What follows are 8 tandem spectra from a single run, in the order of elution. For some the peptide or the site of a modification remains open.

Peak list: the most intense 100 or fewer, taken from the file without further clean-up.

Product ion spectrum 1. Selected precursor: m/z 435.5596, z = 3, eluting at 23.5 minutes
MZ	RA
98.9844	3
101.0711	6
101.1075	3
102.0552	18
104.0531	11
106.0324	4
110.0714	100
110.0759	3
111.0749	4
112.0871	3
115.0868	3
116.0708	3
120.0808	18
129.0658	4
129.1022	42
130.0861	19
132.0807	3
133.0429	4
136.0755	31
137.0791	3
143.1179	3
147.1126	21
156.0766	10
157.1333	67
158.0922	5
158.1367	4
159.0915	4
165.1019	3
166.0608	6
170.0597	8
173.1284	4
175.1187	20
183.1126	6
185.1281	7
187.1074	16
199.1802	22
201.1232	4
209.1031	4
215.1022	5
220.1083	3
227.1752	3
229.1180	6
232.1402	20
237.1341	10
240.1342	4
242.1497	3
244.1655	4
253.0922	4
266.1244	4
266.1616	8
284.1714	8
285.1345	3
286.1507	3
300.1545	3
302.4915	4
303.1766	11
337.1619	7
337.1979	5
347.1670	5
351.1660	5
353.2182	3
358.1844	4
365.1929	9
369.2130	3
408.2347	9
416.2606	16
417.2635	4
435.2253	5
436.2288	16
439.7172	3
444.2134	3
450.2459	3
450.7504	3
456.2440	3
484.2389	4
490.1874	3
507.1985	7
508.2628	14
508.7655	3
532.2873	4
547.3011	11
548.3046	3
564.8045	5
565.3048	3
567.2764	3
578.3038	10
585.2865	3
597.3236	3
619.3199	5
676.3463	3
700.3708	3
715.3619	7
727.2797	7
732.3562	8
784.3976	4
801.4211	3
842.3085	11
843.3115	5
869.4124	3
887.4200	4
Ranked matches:
1) (cam)-ALDVMVSTFHK (prob. 50%)
2) ALDVM(cam)VSTFHK (prob. 10%)
The site of the modification is ambiguous.
Peaks accounted for (first sequence):
101.0711	a(1)+
101.1075	immonium K
104.0531	immonium M
110.0714	immonium H
111.0749	immonium H isotope
120.0808	immonium F
129.0658	b(1)+
129.1022	y(1)-H2O+
130.0861	y(1)-NH3+
147.1126	y(1)+
242.1497	b(2)+
266.1616	y(2)-H2O+
284.1714	y(2)+
435.2253	int VSTF
456.2440	b(4)+
532.2873	y(4)+
619.3199	y(5)+
700.3708	y(6)-H2O+

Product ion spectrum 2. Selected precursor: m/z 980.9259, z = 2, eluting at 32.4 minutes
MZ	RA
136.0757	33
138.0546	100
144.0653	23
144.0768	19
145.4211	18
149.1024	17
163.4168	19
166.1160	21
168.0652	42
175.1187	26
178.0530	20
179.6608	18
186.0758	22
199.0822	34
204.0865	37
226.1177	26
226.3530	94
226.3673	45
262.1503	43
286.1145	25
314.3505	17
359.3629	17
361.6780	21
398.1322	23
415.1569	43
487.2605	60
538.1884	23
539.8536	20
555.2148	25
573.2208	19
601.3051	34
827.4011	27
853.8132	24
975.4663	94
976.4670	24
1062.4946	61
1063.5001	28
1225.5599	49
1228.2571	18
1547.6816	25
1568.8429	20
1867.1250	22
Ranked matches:
1) (cam)-NNEGTYYSPNYNPQSR (prob. 75%)
Peaks accounted for:
136.0757	immonium Y
144.0768	a(1)+
175.1187	y(1)+
226.1177	int PQ
262.1503	y(2)+
286.1145	b(2)+
398.1322	b(3)-NH3+
415.1569	b(3)+
487.2605	y(4)+
555.2148	b(5)-H2O+
573.2208	b(5)+
601.3051	y(5)+
975.4663	y(8)+
976.4670	y(8)+ isotope
1062.4946	y(9)+
1063.5001	y(9)+ isotope
1225.5599	y(10)+

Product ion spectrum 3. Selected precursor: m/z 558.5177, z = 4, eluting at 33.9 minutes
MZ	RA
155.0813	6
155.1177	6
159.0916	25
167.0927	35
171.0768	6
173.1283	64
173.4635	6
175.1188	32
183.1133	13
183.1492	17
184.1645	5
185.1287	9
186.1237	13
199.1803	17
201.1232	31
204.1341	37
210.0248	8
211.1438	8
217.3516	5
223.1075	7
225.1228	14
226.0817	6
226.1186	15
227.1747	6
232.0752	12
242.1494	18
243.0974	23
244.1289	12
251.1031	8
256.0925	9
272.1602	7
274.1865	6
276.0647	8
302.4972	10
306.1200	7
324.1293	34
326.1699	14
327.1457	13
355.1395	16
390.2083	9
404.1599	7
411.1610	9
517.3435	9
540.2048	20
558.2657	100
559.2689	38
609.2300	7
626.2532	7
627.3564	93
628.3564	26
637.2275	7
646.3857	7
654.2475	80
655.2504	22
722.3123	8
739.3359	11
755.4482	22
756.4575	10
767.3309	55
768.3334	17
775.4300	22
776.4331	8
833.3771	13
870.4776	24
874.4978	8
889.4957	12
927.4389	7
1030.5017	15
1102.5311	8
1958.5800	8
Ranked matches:
1) (cam)-HESENLYSIAC(cam)DKPQQVR (prob. 60%)
2) H(cam)ESENLYSIAC(cam)DKPQQVR (prob. 10%)
The site of the modification is ambiguous.
Peaks accounted for (first sequence):
167.0927	a(1)+
173.1283	int SI-CO
175.1188	y(1)+
183.1133	int SI-H2O
185.1287	int IA
201.1232	int SI
223.1075	int YS-CO
226.1186	int PQ
232.0752	int AC(cam)
244.1289	int DK
251.1031	int YS
272.1602	int SIA
274.1865	y(2)+
276.0647	int C(cam)D
306.1200	b(2)-H2O+
324.1293	b(2)+
404.1599	int C(cam)DK
411.1610	b(3)+
540.2048	b(4)+
626.2532	a(5)+
627.3564	y(5)+
628.3564	y(5)+ isotope
654.2475	b(5)+
655.2504	b(5)+ isotope
739.3359	a(6)+
755.4482	y(6)+
756.4575	y(6)+ isotope
767.3309	b(6)+
768.3334	b(6)+ isotope
870.4776	y(7)+
1030.5017	y(8)+

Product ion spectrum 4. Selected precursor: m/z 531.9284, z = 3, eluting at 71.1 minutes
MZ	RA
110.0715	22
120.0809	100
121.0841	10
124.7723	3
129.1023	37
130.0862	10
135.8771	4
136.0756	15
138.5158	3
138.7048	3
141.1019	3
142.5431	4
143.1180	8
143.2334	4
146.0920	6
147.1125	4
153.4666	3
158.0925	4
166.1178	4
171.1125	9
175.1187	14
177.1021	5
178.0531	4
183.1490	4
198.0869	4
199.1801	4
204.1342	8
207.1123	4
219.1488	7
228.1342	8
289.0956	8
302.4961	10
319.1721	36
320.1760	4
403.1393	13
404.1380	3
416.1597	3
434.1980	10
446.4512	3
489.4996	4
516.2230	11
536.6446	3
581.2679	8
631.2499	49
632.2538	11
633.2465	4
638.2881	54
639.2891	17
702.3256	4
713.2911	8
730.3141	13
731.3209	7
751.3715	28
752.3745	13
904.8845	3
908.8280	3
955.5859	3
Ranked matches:
1) (cam)-AC(cam)NLDVILGFDGSR (prob. 90%)
Peaks accounted for:
120.0809	immonium F
121.0841	immonium F isotope
143.1180	int LG-CO
158.0925	y(1)-NH3+
171.1125	int LG
175.1187	y(1)+
228.1342	int NL
289.0956	b(2)+
319.1721	y(3)+
320.1760	y(3)+ isotope
403.1393	b(3)+
434.1980	y(4)+
516.2230	b(4)+
581.2679	y(5)+
631.2499	b(5)+
632.2538	b(5)+ isotope
638.2881	y(6)+
639.2891	y(6)+ isotope
702.3256	a(6)+
713.2911	b(6)-NH3+
730.3141	b(6)+
731.3209	b(6)+ isotope
751.3715	y(7)+
752.3745	y(7)+ isotope

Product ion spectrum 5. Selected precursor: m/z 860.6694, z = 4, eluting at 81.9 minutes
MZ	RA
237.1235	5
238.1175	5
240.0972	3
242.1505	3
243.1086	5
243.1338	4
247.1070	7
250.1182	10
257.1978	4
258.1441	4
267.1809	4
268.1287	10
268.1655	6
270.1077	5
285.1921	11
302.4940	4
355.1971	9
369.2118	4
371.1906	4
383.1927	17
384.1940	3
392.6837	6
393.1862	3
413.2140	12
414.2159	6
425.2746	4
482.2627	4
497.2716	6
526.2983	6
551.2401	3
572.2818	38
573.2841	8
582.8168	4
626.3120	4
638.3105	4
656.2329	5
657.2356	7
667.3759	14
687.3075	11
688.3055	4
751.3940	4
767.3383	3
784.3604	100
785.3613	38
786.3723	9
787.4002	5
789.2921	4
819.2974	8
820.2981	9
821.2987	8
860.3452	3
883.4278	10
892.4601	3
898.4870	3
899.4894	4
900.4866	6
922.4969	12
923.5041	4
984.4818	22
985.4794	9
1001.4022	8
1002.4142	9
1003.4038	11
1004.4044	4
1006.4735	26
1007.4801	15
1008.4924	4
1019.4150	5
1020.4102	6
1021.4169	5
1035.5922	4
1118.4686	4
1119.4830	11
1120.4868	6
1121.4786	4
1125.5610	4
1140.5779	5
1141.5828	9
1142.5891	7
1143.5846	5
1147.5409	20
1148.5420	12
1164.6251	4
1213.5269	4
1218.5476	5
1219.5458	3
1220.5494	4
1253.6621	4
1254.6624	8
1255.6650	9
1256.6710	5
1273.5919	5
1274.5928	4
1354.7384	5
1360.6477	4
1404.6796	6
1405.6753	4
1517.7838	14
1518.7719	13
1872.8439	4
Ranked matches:
1) (cam)-KVPDGLPSALEQLYMEHNNVYTVPDSYFR (prob. 65%)
2) K(cam)VPDGLPSALEQLYMEHNNVYTVPDSYFR (prob. 5%)
The site of the modification is ambiguous.
Peaks accounted for (first sequence):
242.1505	int QL
243.1338	int LE
257.1978	a(2)+
267.1809	b(2)-H2O+
268.1655	b(2)-NH3+
270.1077	int PDG
285.1921	b(2)+
355.1971	int GLPS
369.2118	int LPSA
371.1906	int LEQ
383.1927	int PDGL
384.1940	int PDGL isotope
392.6837	y(6)++
393.1862	y(6)++ isotope
497.2716	b(4)+
572.2818	y(4)+
573.2841	y(4)+ isotope
582.8168	b(11)++
626.3120	int PSALEQ
667.3759	b(6)+
687.3075	y(5)+
688.3055	y(5)+ isotope
767.3383	y(6)-NH3+
784.3604	y(6)+
785.3613	y(6)+ isotope
883.4278	y(7)+
922.4969	b(9)+
923.5041	b(9)+ isotope
984.4818	y(8)+
985.4794	y(8)+ isotope
1035.5922	b(10)+
1147.5409	y(9)+
1148.5420	y(9)+ isotope
1164.6251	b(11)+
1360.6477	y(11)+

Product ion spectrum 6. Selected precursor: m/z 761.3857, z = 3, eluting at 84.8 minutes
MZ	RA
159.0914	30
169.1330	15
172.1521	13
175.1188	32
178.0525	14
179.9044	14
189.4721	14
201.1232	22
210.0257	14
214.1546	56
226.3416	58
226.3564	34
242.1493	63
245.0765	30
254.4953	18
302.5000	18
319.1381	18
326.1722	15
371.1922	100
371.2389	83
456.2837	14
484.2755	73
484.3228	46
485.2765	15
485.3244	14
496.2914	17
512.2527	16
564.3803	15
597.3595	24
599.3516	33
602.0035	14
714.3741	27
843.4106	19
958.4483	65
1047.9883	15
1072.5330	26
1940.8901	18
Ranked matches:
1) (cam)-ALEILQEEDLIDEDDIPVR (prob. 75%)
Peaks accounted for:
175.1188	y(1)+
214.1546	a(2)+
242.1493	b(2)+
245.0765	int ED
326.1722	int DIP
371.1922	b(3)+
371.2389	y(3)+
456.2837	a(4)+
484.2755	b(4)+
484.3228	y(4)+
485.2765	b(4)+ isotope
485.3244	y(4)+ isotope
597.3595	b(5)+
599.3516	y(5)+
714.3741	y(6)+
958.4483	y(8)+

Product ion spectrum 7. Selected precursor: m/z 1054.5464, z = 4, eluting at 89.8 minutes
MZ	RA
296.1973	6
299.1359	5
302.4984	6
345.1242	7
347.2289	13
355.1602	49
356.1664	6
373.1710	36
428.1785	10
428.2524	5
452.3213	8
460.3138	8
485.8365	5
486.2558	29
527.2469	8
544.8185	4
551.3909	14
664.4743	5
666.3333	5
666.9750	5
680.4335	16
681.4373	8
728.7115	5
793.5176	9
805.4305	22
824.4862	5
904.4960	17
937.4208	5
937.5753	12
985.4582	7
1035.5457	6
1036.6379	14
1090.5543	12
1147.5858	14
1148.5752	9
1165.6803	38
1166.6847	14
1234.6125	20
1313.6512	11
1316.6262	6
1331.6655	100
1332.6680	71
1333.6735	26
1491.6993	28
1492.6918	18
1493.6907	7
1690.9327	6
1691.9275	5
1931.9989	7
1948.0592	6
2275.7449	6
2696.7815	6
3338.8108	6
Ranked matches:
1) (cam)-DTVIKPLLVEPEGLEKETTFNSLLC(cam)PSGGEVSEELSLK (prob. 35%)
Peaks accounted for:
299.1359	int PSGG
345.1242	int C(cam)PS
347.2289	y(3)+
355.1602	b(3)-H2O+
356.1664	b(3)-H2O+ isotope
373.1710	b(3)+
428.1785	int PSGGE
428.2524	int GLEK
452.3213	int IKPL
460.3138	y(4)+
486.2558	b(4)+
527.2469	int PSGGEV
666.3333	y(13)++
805.4305	y(7)+
824.4862	b(7)+
904.4960	y(8)+
937.5753	b(8)+
1036.6379	b(9)+
1090.5543	y(10)+
1147.5858	y(11)+
1165.6803	b(10)+
1166.6847	b(10)+ isotope
1234.6125	y(12)+
1313.6512	y(13)-H2O+
1331.6655	y(13)+
1332.6680	y(13)+ isotope
1333.6735	y(13)+ 2nd isotope
1491.6993	y(14)+
1492.6918	y(14)+ isotope
1493.6907	y(14)+ 2nd isotope
1690.9327	b(15)+
1691.9275	b(15)+ isotope
1948.0592	b(17)+

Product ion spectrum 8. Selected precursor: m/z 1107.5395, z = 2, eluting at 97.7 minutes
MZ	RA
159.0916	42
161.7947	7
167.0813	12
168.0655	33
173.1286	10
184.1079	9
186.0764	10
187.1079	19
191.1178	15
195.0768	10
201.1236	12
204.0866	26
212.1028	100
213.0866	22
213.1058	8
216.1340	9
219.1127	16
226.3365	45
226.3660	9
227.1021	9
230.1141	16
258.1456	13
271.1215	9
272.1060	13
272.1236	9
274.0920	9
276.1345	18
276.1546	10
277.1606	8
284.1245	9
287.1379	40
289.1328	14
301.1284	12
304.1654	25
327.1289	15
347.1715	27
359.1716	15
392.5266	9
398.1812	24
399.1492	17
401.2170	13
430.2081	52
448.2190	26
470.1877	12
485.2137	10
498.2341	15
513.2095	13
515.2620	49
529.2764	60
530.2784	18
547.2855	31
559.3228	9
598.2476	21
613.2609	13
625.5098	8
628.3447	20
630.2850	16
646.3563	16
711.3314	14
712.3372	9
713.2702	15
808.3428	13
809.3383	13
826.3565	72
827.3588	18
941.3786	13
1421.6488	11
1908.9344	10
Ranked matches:
1) AFQTVVLDPEGDAQIDPNWV (prob. 90%)
Peaks accounted for:
159.0916	immonium W
191.1178	a(2)+
219.1127	b(2)+
284.1245	int PEG
304.1654	y(2)+
327.1289	int DPN
347.1715	b(3)+
398.1812	int PNW
399.1492	int DPEG
430.2081	b(4)-H2O+
448.2190	b(4)+
470.1877	int PEGDA
498.2341	y(4)-NH3+
513.2095	int DPNW
515.2620	y(4)+
529.2764	b(5)-H2O+
530.2784	b(5)-H2O+ isotope
547.2855	b(5)+
598.2476	int PEGDAQ
613.2609	y(5)-NH3+
628.3447	b(6)-H2O+
630.2850	y(5)+
646.3563	b(6)+

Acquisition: Species: Homo sapiens. Proteins were digested with trypsin. The method of fragmentation was HCD.